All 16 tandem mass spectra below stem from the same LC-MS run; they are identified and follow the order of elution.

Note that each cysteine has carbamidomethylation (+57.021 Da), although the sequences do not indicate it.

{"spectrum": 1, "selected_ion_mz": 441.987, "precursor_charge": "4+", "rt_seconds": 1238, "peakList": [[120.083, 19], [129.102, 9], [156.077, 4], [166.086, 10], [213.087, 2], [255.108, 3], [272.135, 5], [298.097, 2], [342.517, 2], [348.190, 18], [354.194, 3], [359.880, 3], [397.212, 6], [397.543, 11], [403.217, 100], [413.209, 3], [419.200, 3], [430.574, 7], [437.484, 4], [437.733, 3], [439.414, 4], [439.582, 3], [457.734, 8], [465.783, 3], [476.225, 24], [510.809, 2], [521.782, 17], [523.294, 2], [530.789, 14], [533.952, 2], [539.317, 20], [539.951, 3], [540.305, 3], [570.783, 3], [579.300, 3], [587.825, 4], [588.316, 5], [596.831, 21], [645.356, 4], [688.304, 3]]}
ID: DRFGPDGTGRKRKQF
Certainty: high, 99%
Interpreted peaks:
166.086,y1
510.809,y8++
539.317,y9++
359.880,y9+++
596.831,y10++
645.356,y11++
430.574,y11+++
272.135,b2
419.200,b3
476.225,b4
688.304,b6
533.952,b14+++
587.825,y10-H2O++
588.316,y10-NH3++
255.108,b2-NH3
437.484,precursor-H2O++++
437.733,precursor-NH3++++
120.083,imm. F

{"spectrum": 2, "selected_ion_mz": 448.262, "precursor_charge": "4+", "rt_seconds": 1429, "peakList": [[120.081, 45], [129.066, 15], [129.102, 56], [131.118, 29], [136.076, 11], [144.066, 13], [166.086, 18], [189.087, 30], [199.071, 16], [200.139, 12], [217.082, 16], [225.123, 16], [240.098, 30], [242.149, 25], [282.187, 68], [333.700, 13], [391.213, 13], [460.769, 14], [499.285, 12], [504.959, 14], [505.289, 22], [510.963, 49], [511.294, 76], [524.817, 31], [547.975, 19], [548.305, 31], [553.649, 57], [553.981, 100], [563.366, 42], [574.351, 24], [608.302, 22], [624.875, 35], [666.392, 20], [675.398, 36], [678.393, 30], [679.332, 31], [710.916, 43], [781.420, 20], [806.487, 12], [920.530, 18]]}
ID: IQQATTVKNKDIRKF
Certainty: high, 99%
Interpreted peaks:
166.086,y1
563.366,y4
282.187,y4++
678.393,y5
806.487,y6
920.530,y7
460.769,y7++
524.817,y8++
574.351,y9++
624.875,y10++
675.398,y11++
710.916,y12++
242.149,b2
666.392,y11-H2O++
225.123,b2-NH3
548.305,b10-NH3++
120.081,imm. F

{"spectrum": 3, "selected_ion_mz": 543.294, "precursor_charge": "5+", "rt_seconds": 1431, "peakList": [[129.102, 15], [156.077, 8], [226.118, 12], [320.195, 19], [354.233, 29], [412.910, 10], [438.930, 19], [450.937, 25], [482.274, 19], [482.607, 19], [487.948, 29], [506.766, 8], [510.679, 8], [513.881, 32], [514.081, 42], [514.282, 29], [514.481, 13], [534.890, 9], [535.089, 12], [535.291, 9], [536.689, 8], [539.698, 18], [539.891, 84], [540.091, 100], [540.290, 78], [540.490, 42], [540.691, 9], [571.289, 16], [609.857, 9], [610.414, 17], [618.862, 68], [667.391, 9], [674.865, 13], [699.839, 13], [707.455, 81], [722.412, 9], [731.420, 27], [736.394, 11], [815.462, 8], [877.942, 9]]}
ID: RSLQERNQEQEKVERRRQVPF
Certainty: fairly high, 90%
Interpreted peaks:
320.195,y7+++
438.930,y10+++
722.412,y11++
506.766,b8++
571.289,b9++
699.839,b11++
877.942,b14++
539.891,precursor-NH3^5
540.091,precursor-NH3^5 13C
540.290,precursor-NH3^5 13C2
540.490,precursor-NH3^5 13C3

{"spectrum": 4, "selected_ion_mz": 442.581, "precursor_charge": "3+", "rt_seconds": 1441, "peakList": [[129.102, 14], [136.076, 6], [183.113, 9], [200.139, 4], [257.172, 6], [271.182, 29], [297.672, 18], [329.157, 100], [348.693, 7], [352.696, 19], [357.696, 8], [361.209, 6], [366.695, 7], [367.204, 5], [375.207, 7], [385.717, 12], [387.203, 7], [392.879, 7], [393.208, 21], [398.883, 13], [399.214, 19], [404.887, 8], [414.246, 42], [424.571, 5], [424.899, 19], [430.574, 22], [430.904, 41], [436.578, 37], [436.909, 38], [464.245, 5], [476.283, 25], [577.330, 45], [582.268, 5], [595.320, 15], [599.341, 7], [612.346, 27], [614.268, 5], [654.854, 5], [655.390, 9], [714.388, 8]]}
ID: QVRIDHTSRTL
Certainty: fairly high, 90%
Interpreted peaks:
476.283,y4
577.330,y5
714.388,y6
357.696,y6++
599.341,y10++
612.346,b5
375.207,b6++
348.693,y6-H2O++
595.320,b5-NH3
297.672,b5-H2O++
366.695,b6-NH3++
200.139,a2
436.578,precursor-H2O+++
436.909,precursor-NH3+++

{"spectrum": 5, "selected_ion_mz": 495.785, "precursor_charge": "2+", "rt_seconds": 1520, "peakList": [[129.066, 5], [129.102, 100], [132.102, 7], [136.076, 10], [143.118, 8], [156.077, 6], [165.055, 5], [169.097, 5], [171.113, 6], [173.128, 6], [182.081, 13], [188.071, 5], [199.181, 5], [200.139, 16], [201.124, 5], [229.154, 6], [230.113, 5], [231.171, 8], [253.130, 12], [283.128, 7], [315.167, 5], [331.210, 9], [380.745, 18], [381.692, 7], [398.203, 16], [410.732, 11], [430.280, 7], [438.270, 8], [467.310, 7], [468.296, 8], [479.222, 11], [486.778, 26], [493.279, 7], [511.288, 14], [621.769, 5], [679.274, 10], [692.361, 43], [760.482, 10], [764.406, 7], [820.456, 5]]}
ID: VAKPGDKLY
Certainty: fairly high, 90%
Interpreted peaks:
182.081,y1
692.361,y6
820.456,y7
410.732,y7++
171.113,b2
143.118,a2
486.778,precursor-H2O++
398.203,int. KPGD
511.288,int. PGDKL
136.076,imm. Y

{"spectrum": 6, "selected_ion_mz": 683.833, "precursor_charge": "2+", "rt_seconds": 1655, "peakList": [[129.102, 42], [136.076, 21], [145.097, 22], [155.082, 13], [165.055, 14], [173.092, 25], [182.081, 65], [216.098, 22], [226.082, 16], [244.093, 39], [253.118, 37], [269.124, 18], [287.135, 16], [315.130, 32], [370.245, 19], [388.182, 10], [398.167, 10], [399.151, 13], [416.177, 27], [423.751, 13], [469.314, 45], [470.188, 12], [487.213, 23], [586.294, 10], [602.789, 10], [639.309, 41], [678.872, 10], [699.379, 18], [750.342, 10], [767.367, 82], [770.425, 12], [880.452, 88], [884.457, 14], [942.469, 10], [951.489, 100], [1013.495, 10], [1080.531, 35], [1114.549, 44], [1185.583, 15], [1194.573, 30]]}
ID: ATNEAIQRTEAY
Certainty: high, 99%
Interpreted peaks:
182.081,y1
253.118,y2
639.309,y5
767.367,y6
880.452,y7
951.489,y8
1080.531,y9
1194.573,y10
173.092,b2
287.135,b3
416.177,b4
487.213,b5
884.457,b8
1114.549,b10
1185.583,b11
750.342,y6-NH3
155.082,b2-H2O
269.124,b3-H2O
398.167,b4-H2O
399.151,b4-NH3
470.188,b5-NH3
145.097,a2
388.182,a4
216.098,int. TN
226.082,int. NE-H2O
244.093,int. NE
315.130,int. NEA
136.076,imm. Y

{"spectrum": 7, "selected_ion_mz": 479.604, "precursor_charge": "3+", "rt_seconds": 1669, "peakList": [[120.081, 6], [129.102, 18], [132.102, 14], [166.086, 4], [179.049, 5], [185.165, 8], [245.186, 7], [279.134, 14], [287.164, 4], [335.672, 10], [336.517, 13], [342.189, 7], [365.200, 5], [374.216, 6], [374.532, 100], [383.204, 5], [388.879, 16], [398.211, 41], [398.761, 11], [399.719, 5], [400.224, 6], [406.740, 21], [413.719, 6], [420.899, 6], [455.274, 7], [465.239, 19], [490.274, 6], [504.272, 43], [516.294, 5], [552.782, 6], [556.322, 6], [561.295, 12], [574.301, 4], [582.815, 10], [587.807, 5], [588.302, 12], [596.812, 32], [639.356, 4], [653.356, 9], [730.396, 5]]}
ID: RQGLTKDAHNALL
Certainty: high, 99%
Interpreted peaks:
132.102,y1
245.186,y2
342.189,b3
455.274,b4
556.322,b5
400.224,b7++
504.272,b9++
561.295,b10++
596.812,b11++
653.356,b12++
552.782,b10-NH3++
587.807,b11-H2O++
588.302,b11-NH3++

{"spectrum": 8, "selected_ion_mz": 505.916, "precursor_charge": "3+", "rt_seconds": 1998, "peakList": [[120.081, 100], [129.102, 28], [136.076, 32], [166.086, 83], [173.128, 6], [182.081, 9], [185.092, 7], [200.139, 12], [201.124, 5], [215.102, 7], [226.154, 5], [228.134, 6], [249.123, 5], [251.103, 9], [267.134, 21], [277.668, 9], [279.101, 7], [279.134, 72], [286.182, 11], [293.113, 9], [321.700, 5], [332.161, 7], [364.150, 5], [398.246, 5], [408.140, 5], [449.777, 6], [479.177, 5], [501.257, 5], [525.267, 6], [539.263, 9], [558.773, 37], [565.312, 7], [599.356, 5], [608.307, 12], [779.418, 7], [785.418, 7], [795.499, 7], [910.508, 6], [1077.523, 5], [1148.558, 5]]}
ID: KKNEVADYEATTF
Certainty: high, 99%
Interpreted peaks:
166.086,y1
267.134,y2
129.102,b2++
599.356,b5
785.418,b7
1077.523,b9
539.263,b9++
1148.558,b10
249.123,y2-H2O
293.113,int. YE
364.150,int. YEA
408.140,int. DYE
479.177,int. ADYE
120.081,imm. F
136.076,imm. Y

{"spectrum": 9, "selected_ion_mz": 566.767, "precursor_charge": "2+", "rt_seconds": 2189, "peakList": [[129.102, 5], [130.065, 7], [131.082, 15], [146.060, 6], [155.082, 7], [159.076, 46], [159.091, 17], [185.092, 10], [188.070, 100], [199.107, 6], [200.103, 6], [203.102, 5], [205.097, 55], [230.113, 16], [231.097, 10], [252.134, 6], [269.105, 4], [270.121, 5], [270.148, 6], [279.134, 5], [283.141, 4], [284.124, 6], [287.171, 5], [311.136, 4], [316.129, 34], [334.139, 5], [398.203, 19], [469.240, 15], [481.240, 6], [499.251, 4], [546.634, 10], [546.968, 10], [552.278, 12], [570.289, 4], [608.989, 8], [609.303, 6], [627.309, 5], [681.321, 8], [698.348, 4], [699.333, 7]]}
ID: SAAPTAQATEW
Certainty: high, 99%
Interpreted peaks:
205.097,y1
334.139,y2
159.076,b2
230.113,b3
499.251,b6
627.309,b7
698.348,b8
316.129,y2-H2O
481.240,b6-H2O
609.303,b7-H2O
681.321,b8-NH3
131.082,a2
199.107,int. PT
200.103,int. AQ
203.102,int. TE-CO
231.097,int. TE
398.203,int. PTAQ
469.240,int. PTAQA
570.289,int. PTAQAT
159.091,imm. W

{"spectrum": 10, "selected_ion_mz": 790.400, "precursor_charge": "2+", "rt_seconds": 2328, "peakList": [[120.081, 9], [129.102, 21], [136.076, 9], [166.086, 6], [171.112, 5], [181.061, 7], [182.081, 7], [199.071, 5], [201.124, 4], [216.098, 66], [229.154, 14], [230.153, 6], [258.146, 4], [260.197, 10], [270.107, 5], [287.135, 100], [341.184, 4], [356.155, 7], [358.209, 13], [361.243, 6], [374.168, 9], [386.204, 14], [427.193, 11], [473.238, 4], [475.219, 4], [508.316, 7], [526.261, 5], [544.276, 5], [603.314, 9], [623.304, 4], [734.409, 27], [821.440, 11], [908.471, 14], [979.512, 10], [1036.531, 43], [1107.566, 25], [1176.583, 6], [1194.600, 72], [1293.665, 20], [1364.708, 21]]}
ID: SQAVSAGASSPEFTKL
Certainty: high, 99%
Interpreted peaks:
260.197,y2
361.243,y3
508.316,y4
734.409,y6
821.440,y7
908.471,y8
979.512,y9
1036.531,y10
1107.566,y11
1194.600,y12
1293.665,y13
1364.708,y14
216.098,b2
287.135,b3
386.204,b4
473.238,b5
544.276,b6
1176.583,y12-H2O
199.071,b2-NH3
270.107,b3-NH3
526.261,b6-H2O
358.209,a4
171.112,int. AV
258.146,int. AVS
374.168,int. PEF
475.219,int. PEFT
603.314,int. PEFTK
120.081,imm. F

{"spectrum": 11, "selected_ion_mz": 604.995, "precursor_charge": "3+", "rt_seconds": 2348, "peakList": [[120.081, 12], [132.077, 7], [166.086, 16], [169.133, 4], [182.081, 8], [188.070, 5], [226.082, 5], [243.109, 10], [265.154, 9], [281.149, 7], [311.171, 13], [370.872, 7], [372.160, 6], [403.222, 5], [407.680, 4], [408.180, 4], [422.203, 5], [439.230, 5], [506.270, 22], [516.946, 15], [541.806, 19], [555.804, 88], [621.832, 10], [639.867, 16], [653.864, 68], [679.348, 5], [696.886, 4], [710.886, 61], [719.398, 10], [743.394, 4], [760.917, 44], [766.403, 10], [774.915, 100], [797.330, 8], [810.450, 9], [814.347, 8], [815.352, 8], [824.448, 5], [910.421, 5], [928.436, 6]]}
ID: ARERLEQQVPVNQVF
Certainty: fairly high, 90%
Interpreted peaks:
166.086,y1
265.154,y2
506.270,b8++
555.804,b9++
653.864,b11++
710.886,b12++
774.915,b13++
824.448,b14++
766.403,b13-NH3++
243.109,int. NQ
311.171,int. PVN
439.230,int. PVNQ
120.081,imm. F

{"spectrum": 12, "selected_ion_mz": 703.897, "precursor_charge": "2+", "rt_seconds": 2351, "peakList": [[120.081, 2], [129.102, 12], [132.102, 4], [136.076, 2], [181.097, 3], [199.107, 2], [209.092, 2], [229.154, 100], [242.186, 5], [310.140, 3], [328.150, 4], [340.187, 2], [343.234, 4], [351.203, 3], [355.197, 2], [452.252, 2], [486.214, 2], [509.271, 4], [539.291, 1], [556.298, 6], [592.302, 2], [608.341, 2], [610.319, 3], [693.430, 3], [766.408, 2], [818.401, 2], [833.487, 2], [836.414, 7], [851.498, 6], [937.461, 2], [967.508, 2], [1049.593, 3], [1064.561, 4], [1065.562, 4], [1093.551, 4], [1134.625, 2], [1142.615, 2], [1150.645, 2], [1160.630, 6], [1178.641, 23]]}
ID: IKTPPGVSAPTEPL
Certainty: high, 99%
Interpreted peaks:
132.102,y1
229.154,y2
556.298,y5
967.508,y10
1064.561,y11
242.186,b2
343.234,b3
693.430,b7
851.498,b9
1049.593,b11
1178.641,b12
340.187,y3-H2O
833.487,b9-H2O
1160.630,b12-H2O
1150.645,a12
181.097,int. TP-H2O
199.107,int. TP
310.140,int. PTE-H2O
328.150,int. PTE
351.203,int. PPGV
355.197,int. VSAP
509.271,int. PPGVSA
1065.562,y11 13C

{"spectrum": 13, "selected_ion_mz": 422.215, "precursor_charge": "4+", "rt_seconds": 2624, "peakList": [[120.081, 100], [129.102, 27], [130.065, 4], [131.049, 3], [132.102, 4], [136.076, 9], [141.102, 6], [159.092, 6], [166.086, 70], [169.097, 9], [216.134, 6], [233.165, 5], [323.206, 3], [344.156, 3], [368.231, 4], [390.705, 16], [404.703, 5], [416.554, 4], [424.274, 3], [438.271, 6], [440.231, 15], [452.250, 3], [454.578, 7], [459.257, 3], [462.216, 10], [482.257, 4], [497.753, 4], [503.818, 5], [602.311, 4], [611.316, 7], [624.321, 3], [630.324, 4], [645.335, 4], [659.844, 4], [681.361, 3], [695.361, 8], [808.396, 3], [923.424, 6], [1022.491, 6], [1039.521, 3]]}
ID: SKKDWYDVKAPAMF
Certainty: high, 99%
Interpreted peaks:
166.086,y1
216.134,b2
459.257,b4
645.335,b5
808.396,b6
404.703,b6++
923.424,b7
462.216,b7++
1022.491,b8
611.316,b10++
659.844,b11++
440.231,b11+++
695.361,b12++
602.311,b10-H2O++
141.102,int. AP-CO
169.097,int. AP
368.231,int. KAPA
120.081,imm. F
136.076,imm. Y
159.092,imm. W

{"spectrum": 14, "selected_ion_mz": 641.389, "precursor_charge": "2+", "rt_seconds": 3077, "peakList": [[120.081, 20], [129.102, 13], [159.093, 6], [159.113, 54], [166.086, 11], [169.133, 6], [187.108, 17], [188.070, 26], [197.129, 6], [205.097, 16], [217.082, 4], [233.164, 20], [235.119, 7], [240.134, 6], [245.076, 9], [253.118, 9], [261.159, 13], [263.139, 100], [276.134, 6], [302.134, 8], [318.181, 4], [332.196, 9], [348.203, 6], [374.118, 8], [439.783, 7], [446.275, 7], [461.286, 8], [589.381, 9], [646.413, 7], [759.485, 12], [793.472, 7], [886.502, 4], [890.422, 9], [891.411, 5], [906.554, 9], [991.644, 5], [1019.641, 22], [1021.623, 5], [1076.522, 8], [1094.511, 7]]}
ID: FLAVKPHIIPF
Certainty: high, 99%
Interpreted peaks:
166.086,y1
263.139,y2
1021.623,y9
261.159,b2
332.196,b3
793.472,b7
906.554,b8
1019.641,b9
233.164,a2
991.644,a9
235.119,int. PH
348.203,int. PHI
461.286,int. PHII
120.081,imm. F
Likely co-fragmented peptide: SVDEEFQKLW, 2+, precursor 640.81. Ions: b2 187.108, y1 205.097, b3 302.134, y2 318.181, y3 446.275, b9 1076.522, y8 1094.511

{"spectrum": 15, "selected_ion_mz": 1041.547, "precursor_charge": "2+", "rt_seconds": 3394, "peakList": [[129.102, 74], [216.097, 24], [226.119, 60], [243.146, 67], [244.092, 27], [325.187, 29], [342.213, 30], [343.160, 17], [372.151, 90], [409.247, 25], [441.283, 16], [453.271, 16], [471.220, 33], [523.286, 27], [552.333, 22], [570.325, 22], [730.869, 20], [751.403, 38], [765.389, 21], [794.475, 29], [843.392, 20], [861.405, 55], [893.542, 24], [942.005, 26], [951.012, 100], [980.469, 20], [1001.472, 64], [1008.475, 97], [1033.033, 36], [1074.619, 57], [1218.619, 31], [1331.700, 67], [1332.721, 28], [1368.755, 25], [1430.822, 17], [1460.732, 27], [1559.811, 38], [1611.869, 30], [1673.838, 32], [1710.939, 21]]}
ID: NEQVDKFFPLIEVNKVY
Certainty: high, 99%
Interpreted peaks:
409.247,y3
523.286,y4
751.403,y6
1074.619,y9
1368.755,y11
1611.869,y13
1710.939,y14
244.092,b2
372.151,b3
471.220,b4
861.405,b7
1008.475,b8
1218.619,b10
1331.700,b11
1460.732,b12
730.869,b12++
1559.811,b13
1673.838,b14
951.012,b16++
843.392,b7-H2O
942.005,b16-H2O++
216.097,a2
1033.033,precursor-NH3++
243.146,int. NK
342.213,int. VNK
343.160,int. QVD
441.283,int. VNKV
453.271,int. PLIE

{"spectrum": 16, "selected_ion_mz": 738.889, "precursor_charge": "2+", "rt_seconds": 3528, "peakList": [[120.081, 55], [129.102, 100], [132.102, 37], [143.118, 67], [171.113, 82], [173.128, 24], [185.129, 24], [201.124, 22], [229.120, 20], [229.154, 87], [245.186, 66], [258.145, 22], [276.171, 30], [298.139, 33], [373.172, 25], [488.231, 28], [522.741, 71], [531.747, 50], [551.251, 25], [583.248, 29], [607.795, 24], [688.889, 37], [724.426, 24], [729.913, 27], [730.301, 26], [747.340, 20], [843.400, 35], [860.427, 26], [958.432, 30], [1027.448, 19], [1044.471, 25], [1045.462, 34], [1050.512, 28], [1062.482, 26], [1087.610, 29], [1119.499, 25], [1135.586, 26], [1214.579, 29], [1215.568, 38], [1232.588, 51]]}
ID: QNNKDFIDSLGLL
Certainty: high, 99%
Interpreted peaks:
132.102,y1
245.186,y2
747.340,b6
860.427,b7
488.231,b8++
1062.482,b9
531.747,b9++
1232.588,b11
583.248,b5-NH3
843.400,b7-NH3
958.432,b8-NH3
1044.471,b9-H2O
1045.462,b9-NH3
522.741,b9-H2O++
1214.579,b11-H2O
1215.568,b11-NH3
607.795,b11-H2O++
143.118,int. LG-CO
171.113,int. LG
173.128,int. SL-CO
201.124,int. SL
229.120,int. ID
258.145,int. SLG
373.172,int. DSLG
120.081,imm. F

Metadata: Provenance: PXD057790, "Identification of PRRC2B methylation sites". Material from Homo sapiens was analysed. Sample conditions: strain: HEK 293T; extract: chymotrypsin digest. The sample was digested using chymotrypsin. Precursors were fragmented using HCD; instrument: Q Exactive.